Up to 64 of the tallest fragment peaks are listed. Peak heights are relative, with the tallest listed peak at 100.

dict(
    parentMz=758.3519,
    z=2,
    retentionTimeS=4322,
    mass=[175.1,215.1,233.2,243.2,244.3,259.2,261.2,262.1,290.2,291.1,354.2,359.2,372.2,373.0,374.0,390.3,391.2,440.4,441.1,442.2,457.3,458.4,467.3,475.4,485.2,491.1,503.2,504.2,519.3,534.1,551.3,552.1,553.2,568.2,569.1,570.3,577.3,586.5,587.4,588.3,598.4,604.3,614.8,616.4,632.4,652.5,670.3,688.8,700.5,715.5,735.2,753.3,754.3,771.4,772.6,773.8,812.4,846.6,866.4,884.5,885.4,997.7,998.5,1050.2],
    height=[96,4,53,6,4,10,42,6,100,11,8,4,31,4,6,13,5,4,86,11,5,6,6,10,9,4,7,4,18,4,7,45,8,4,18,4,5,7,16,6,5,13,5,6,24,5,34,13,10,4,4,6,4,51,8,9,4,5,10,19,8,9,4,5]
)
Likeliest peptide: FLEELLTTQC(+47.98)DR (0.90)
Elemental formula: C63H102N16O25S
Theoretical neutral mass: 1514.6923 Da
Precursor mass error: -2.0 ppm
Bond coverage: 10 of 11
Ion assignments: 175.1 [y_1], 233.2 [a_2], 243.2 [b_2-H2O], 261.2 [b_2], 290.2 [y_2], 372.2 [b_3-H2O], 373.0 [b_3-H2O isotope], 390.3 [b_3], 441.1 [y_3], 442.2 [y_3 isotope], 519.3 [b_4], 551.3 [y_4-H2O], 569.1 [y_4], 570.3 [y_4 isotope], 604.3 [a_5], 632.4 [b_5], 670.3 [y_5], 753.3 [y_6-H2O], 771.4 [y_6], 772.6 [y_6 isotope], 846.6 [b_7], 866.4 [y_7-H2O], 884.5 [y_7], 885.4 [y_7 isotope], 997.7 [y_8], 998.5 [y_8 isotope]

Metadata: The analysed material came from Homo sapiens. The sample: material: skeletal muscle biopsy; clinical group: healthy (no neuromuscular disorder); extract: whole tissue protein lysate, tryptic digest. enzyme=trypsin. Note that the data were acquired on Orbitrap Fusion Lumos with HCD fragmentation. The fragment scans are low resolution (about ±0.5 m/z).